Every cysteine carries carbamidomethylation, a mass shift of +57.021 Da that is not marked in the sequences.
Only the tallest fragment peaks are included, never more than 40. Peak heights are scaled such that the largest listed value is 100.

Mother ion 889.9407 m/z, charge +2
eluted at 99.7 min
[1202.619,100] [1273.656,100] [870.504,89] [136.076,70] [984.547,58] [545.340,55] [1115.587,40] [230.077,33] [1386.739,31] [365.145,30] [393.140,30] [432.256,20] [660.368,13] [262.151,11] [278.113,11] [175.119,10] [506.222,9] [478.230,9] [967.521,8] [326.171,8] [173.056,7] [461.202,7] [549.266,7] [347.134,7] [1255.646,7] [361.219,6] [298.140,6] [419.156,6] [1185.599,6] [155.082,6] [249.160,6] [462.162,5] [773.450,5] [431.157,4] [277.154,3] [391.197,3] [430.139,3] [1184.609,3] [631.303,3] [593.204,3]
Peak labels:
| m/z | ion |
|---|---|
| 175.119 | y1 |
| 262.151 | y2 |
| 361.219 | y3 |
| 432.256 | y4 |
| 545.340 | y5 |
| 660.368 | y6 |
| 773.450 | y7 |
| 870.504 | y8 |
| 984.547 | y9 |
| 1115.587 | y10 |
| 1202.619 | y11 |
| 1273.656 | y12 |
| 1386.739 | y13 |
| 173.056 | b2 |
| 230.077 | b3 |
| 393.140 | b4 |
| 506.222 | b5 |
| 967.521 | y9-NH3 |
| 1184.609 | y11-H2O |
| 1185.599 | y11-NH3 |
| 1255.646 | y12-H2O |
| 365.145 | a4 |
| 478.230 | a5 |
| 249.160 | int. YL-CO |
| 277.154 | int. YL |
| 278.113 | int. GGY |
| 326.171 | int. PLD |
| 391.197 | int. GGYL |
| 136.076 | immonium Y |
Peptide call: DGGYLASMNPLDIAVSR (confidence 99%)
Intensity explained: 93%; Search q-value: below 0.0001; Precursor neutral mass: 1777.867 Da

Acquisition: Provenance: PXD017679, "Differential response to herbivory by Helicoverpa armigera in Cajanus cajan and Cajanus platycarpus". Organism(s): Cajanus cajan. Sample conditions: material: leaf. The protein sample was treated with trypsin for digestion. MS used: Q Exactive HF.